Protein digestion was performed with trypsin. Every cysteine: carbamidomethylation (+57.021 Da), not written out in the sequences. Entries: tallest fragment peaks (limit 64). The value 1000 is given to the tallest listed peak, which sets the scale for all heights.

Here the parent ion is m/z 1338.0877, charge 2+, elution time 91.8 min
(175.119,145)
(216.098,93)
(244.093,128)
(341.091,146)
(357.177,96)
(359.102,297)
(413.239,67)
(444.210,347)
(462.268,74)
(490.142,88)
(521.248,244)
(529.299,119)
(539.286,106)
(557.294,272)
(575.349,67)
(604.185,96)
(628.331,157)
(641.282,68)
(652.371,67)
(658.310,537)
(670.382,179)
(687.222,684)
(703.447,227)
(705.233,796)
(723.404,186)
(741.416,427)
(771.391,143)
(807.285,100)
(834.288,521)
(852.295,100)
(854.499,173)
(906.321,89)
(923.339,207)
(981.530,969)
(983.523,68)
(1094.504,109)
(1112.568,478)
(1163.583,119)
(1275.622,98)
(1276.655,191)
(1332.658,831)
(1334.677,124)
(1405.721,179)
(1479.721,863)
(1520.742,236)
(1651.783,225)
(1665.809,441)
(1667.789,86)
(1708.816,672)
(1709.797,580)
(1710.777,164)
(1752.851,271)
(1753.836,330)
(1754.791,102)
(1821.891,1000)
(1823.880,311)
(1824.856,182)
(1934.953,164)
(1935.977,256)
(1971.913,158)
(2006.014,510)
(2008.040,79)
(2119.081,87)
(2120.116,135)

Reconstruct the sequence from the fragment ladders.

Given a precursor m/z of 1338.0877 and a charge of 2+, the neutral mass equals 2674.161 Da.

From a start of water plus a proton (19.018), the y ions read from the C-terminal end:
y1 175.119: +156.101 = R
y? 521.248: +346.129 = a gap that fits C(+57.02) + W (order open)
y? 658.310: +137.062 = H
y? 771.391: +113.081 = L/I
y? 981.530: +210.139 = a gap that fits L/I + P (order open)
y? 1112.568: +131.038 = M
y? 1275.622: +163.054 = Y
y? 1332.658: +57.036 = G
y? 1479.721: +147.063 = F
y? 1665.809: +186.088 = W
y? 1752.851: +87.042 = S
y? 1823.880: +71.029 = A
Intact peptide (MH+) less the final y ion: 851.29 = a gap of unknown composition

b series, N-terminal end first, starting from the mass of a proton (1.007):
b? 359.102: +358.095 = a gap of unknown composition
b? 490.142: +131.040 = M
b? 604.185: +114.043 = N
b? 705.233: +101.048 = T
b? 852.295: +147.062 = F
b? 923.339: +71.044 = A

Partial sequence: <gap 358.095>MNTFASWFGYM<gap 210.139>LH<gap 346.129>R. L = Leu or Ile.

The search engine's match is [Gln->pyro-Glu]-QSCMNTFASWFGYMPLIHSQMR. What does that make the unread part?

- [Gln->pyro-Glu]-QSC[Carbamidomethyl]: calculated 358.095, observed 358.095
- PL: calculated 210.137, observed 210.139
- SQM: calculated 346.131, observed 346.129
The whole peptide comes to 2674.159 Da, against 2674.161 measured.

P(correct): 99%
Fragment annotation: [(175.119, "y1"), (521.248, "y4"), (658.310, "y5"), (771.391, "y6"), (981.530, "y8"), (1112.568, "y9"), (1275.622, "y10"), (1332.658, "y11"), (1479.721, "y12"), (1665.809, "y13"), (1752.851, "y14"), (1823.880, "y15"), (359.102, "b3"), (490.142, "b4"), (604.185, "b5"), (705.233, "b6"), (852.295, "b7"), (923.339, "b8"), (641.282, "y5-17"), (341.091, "b3-18"), (687.222, "b6-18"), (834.288, "b7-18"), (906.321, "b8-17"), (216.098, "int(NT)")]
Probable second peptide in the scan: SLQDIIAILGMDELSEEDKLTVSR (2+, m/z 1338.20): b4 444.210, y4 462.268, b5 557.294, y5 575.349, y6 703.447, b7 741.416, b8 854.499, y10 1163.583, y12 1405.721, y13 1520.742, y14 1651.783, y15 1708.816, y16 1821.891, y18 2006.014, y19 2119.081